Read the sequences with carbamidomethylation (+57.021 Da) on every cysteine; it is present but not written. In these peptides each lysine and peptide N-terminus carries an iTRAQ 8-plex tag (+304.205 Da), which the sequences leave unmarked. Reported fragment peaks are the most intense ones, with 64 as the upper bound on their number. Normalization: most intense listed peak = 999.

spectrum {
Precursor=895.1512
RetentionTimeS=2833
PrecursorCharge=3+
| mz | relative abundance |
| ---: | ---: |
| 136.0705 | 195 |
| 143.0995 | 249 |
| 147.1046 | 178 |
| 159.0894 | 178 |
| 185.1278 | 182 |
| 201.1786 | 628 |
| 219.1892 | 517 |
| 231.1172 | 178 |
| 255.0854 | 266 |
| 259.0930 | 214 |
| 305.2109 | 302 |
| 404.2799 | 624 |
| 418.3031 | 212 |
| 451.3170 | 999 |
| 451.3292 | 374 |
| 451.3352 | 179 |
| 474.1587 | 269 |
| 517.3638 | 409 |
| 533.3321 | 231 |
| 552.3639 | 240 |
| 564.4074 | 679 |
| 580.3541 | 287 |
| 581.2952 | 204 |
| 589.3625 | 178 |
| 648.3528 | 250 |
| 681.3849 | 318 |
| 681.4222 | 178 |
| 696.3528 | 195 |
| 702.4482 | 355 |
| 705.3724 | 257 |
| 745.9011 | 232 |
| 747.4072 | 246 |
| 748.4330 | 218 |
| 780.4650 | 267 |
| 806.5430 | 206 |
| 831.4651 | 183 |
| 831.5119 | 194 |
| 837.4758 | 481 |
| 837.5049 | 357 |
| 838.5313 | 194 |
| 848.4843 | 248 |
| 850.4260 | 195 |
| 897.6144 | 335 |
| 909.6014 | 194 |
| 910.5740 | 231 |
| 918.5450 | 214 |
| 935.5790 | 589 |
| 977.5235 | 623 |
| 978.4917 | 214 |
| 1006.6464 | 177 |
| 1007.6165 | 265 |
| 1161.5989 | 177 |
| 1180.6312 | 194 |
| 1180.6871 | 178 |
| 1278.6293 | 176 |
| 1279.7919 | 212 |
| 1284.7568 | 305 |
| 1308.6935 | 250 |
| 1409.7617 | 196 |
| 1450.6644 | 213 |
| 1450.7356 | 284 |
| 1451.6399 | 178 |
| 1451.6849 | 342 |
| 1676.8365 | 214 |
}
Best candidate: EVDVTEWN[+0.9840]GDILAVGVTEK
Match probability: 95%
PTMs: deamidation on N8
Formula: C105[13C]14H191N27[15N]2O40
Calculated mass: 2682.4214 Da
Precursor error: +3.9 ppm
Bonds covered: 11 of 18
Ions assigned:
159.09  immonium W
305.21  whole tag
451.32  y1
533.33  b2
580.35  y2
648.35  b3
747.41  b4
780.47  y4
837.50  y5
918.55  y6-H2O
977.52  b6
1007.62  y7
1278.63  b8
1450.66  b10
1676.84  b12

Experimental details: Sampled organism(s): Arachis hypogaea. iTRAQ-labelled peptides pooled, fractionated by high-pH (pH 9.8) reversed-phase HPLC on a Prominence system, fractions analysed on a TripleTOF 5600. enzyme=trypsin. Data acquired on TripleTOF 5600.